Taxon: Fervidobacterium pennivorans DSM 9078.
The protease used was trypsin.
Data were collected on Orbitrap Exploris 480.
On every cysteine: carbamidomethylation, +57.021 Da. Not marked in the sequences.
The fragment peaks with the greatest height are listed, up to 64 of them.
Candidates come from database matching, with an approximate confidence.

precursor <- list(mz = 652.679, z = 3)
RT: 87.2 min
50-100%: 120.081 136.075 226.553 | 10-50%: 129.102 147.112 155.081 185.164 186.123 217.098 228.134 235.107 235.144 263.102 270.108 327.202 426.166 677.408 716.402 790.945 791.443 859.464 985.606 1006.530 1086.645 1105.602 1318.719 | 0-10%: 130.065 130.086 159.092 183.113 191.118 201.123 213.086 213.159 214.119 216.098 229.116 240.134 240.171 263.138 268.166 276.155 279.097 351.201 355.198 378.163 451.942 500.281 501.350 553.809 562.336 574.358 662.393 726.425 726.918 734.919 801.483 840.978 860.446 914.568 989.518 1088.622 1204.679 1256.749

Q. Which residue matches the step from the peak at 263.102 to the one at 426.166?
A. The step is 163.064; tyrosine (Y) has residue mass 163.063 and matches it.

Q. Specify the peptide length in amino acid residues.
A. 16 residues long.

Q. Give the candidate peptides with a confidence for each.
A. FDYVLNVVFNEDRVVK, probability 99%

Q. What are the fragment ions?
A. {"120.081": "immonium F", "129.102": "y1-H2O+", "130.086": "y1-NH3+", "136.075": "immonium Y", "147.112": "y1+", "235.107": "a2+", "263.102": "b2+", "327.202": "internal-VLN", "378.163": "internal-DYV", "426.166": "b3+", "501.350": "y4+", "716.402": "y12++", "859.464": "y7+", "1006.530": "y8+", "1105.602": "y9+", "1204.679": "y10+", "1318.719": "y11+"}

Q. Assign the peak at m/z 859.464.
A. The peak at m/z 859.464 belongs to y7+, i.e. the last 7 residues (NEDRVVK), charge 1+.

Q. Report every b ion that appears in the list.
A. b2 and b3.